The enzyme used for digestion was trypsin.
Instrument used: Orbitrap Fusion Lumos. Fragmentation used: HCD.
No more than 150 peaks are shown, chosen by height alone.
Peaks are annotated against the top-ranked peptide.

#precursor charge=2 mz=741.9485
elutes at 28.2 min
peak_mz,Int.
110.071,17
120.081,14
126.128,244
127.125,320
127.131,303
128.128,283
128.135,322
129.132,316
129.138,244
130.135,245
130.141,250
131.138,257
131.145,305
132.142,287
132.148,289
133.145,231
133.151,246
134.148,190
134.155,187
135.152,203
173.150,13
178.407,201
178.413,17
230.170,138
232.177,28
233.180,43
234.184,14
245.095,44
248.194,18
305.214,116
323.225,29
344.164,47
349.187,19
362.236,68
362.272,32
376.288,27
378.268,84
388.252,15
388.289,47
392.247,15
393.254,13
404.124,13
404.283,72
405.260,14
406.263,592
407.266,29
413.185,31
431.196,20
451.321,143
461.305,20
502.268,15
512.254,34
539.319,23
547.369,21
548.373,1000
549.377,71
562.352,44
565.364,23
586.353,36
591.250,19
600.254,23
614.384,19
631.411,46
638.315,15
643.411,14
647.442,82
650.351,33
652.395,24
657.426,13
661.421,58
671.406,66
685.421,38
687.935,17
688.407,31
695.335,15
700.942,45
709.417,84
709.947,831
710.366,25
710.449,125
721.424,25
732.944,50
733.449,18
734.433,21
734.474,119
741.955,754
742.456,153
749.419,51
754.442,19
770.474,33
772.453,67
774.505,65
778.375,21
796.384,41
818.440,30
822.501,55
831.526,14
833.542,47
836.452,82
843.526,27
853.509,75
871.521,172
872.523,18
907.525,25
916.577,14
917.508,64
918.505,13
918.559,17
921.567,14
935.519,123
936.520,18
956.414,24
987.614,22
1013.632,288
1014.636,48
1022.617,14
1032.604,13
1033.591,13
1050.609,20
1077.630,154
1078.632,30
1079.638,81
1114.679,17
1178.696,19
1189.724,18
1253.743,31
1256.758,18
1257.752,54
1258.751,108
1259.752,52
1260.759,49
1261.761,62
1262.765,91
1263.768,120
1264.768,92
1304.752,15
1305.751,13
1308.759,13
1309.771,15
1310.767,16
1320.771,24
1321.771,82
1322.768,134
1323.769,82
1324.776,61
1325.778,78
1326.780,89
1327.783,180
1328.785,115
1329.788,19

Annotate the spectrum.
126.13: reporter ion, 127.13: reporter ion, 127.13: reporter ion, 128.13: reporter ion, 128.14: reporter ion, 129.13: reporter ion, 129.14: reporter ion, 130.14: reporter ion, 130.14: reporter ion, 131.14: reporter ion, 131.15: reporter ion, 132.14: reporter ion, 132.15: reporter ion, 133.15: reporter ion, 133.15: reporter ion, 134.15: reporter ion, 134.16: reporter ion, 135.15: reporter ion, 305.21: intact tag, 344.16: int PM(+15.99)V, 378.27: a1, 406.26: b1, 407.27: b1 13C, 431.20: int PM(+15.99)VS, 451.32: y1, 539.32: y7++, 548.37: y2, 549.38: y2 13C, 586.35: b3-CH4SO, 647.44: y3, 650.35: b3, 685.42: b4-CH4SO, 709.95: prec-CH4SO++, 710.45: prec-CH4SO++ 13C, 721.42: a4, 732.94: prec-H2O++, 733.45: prec-H2O++ 13C, 734.47: y4, 749.42: b4, 772.45: b5-CH4SO, 818.44: b5-H2O, 833.54: y5, 836.45: b5, 871.52: b6-CH4SO, 872.52: b6-CH4SO 13C, 907.53: a6, 916.58: y6-CH4SO, 917.51: b6-H2O, 918.51: b6-H2O 13C, 935.52: b6, 936.52: b6 13C, 1013.63: y7-CH4SO, 1014.64: y7-CH4SO 13C, 1077.63: y7, 1078.63: y7 13C

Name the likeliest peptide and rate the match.
(+304.21)-TPM(+15.99)VSVPK(+304.21), probability 0.99